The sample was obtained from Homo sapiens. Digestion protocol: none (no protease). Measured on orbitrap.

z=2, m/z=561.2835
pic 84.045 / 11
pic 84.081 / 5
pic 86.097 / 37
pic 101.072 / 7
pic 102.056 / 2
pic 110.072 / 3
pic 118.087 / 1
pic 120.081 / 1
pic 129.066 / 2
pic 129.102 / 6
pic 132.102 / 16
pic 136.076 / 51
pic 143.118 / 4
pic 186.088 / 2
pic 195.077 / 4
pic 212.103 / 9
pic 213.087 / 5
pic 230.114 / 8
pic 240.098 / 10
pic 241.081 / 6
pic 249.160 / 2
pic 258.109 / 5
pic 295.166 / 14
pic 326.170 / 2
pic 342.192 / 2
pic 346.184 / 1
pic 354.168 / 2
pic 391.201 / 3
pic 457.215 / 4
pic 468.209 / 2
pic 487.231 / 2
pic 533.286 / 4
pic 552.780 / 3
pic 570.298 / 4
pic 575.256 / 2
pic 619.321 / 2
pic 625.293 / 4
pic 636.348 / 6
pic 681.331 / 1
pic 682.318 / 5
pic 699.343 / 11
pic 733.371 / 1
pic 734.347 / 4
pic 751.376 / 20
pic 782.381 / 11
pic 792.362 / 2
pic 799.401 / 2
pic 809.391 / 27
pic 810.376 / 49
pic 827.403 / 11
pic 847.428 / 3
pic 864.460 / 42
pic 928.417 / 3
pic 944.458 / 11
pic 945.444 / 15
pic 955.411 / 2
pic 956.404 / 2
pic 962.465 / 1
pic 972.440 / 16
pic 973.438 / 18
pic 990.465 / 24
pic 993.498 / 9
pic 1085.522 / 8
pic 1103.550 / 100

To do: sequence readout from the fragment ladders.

With m/z 561.2835 and charge 2+, the precursor has a neutral mass of 1120.552 Da.

y series (read from the C-terminus; start 19.018, water plus a proton):
y1 132.102: +113.084 = L/I
y2 295.166: +163.064 = Y
y? 636.348: +341.182 = a gap, left open
y? 751.376: +115.028 = D
y? 864.460: +113.084 = L/I
y? 993.498: +129.038 = E
Delta mass, final y ion to intact peptide (MH+): 128.06 = Q

The b ladder begins at 1.007 (a proton) and is read from the N-terminus:
b2 258.109: +257.102 = a gap (could be A + W, or E + Q, in either order)
b? 699.343: +441.234 = a gap, left open
b? 827.403: +128.060 = Q
b? 990.465: +163.062 = Y
MH+ - H2O - last b ion: 113.08 = L/I

Joining the ladders at b 699.343 and y 636.348: 213.12 = a gap (could be G + R, or N + V, in either order)

These singly charged ions give only part of the sequence: QELD<213.12>QYL. Mass does not tell L from I, so L stands for either.

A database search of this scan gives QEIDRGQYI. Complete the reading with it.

213.12 = RG (calculated 213.123)
Calculated mass 1120.551 Da; observed 1120.552 Da.

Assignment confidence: near certain, 99%
Fragment assignments: 132.102 (y1), 295.166 (y2), 636.348 (y5), 751.376 (y6), 864.460 (y7), 993.498 (y8), 258.109 (b2), 699.343 (b6), 827.403 (b7), 990.465 (b8), 619.321 (y5-NH3), 733.371 (y6-H2O), 734.347 (y6-NH3), 847.428 (y7-NH3), 240.098 (b2-H2O), 241.081 (b2-NH3), 354.168 (b3-NH3), 468.209 (b4-H2O), 625.293 (b5-NH3), 681.331 (b6-H2O), 682.318 (b6-NH3), 809.391 (b7-H2O), 810.376 (b7-NH3), 973.438 (b8-NH3), 101.072 (a1), 230.114 (a2), 962.465 (a8), 186.088 (internal GQ), 342.192 (internal RGQ), 457.215 (internal DRGQ), 84.045 (E-H2O immonium), 86.097 (L/I immonium), 102.056 (E immonium), 136.076 (Y immonium)